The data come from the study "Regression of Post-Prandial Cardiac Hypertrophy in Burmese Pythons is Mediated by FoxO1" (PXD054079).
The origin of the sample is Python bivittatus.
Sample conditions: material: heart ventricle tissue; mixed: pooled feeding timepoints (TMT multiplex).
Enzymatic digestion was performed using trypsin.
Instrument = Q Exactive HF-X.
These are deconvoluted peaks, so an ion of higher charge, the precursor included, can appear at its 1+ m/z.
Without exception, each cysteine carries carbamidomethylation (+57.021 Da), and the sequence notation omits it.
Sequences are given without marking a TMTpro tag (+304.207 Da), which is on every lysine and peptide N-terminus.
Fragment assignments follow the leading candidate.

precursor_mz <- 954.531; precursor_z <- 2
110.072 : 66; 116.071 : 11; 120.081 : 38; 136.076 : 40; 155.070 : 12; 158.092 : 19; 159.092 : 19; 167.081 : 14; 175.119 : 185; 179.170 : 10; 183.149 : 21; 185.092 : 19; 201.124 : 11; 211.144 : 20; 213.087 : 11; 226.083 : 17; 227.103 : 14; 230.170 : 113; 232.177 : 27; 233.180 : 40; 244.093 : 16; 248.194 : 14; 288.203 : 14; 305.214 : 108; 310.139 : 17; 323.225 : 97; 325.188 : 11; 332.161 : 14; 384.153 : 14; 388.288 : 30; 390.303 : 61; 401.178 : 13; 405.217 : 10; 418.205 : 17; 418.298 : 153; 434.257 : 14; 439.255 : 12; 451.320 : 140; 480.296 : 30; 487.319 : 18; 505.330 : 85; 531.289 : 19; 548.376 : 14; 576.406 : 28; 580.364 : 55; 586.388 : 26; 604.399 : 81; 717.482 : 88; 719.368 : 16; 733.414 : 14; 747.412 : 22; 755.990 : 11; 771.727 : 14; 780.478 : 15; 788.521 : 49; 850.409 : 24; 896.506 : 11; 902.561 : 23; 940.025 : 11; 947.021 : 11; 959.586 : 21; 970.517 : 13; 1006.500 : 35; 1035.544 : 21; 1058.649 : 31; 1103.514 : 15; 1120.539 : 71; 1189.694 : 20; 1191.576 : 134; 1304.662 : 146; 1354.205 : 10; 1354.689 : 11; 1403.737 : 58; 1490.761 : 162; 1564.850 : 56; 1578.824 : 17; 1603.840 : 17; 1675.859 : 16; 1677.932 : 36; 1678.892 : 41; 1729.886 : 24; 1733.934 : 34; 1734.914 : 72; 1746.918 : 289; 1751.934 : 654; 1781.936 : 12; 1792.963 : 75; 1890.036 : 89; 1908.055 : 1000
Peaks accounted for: 158.092 -> y1-NH3, 175.119 -> y1, 305.214 -> whole tag, 390.303 -> a1, 401.178 -> y3-NH3, 418.205 -> y3, 418.298 -> b1, 487.319 -> b2-H2O, 505.330 -> b2, 531.289 -> y4, 576.406 -> a3, 586.388 -> b3-H2O, 604.399 -> b3, 717.482 -> b4, 719.368 -> y6, 788.521 -> b5, 850.409 -> y7, 902.561 -> b6, 959.586 -> b7, 1006.500 -> y9, 1058.649 -> b8, 1103.514 -> y10-NH3, 1120.539 -> y10, 1189.694 -> b9, 1191.576 -> y11, 1304.662 -> y12, 1403.737 -> y13, 1490.761 -> y14, 1733.934 -> b14, 1908.055 -> parent
Match: LSVLANGVMTSIQDR
ID confidence: 99%
PTMs: only the fixed ones | Explained intensity: 52% | Protein: ADP-ribosylation factor GTPase-activating protein 3-like (LOC103062913, A0A9F3QW26) | Location: 284-298 | Measured neutral mass: 1907.047 Da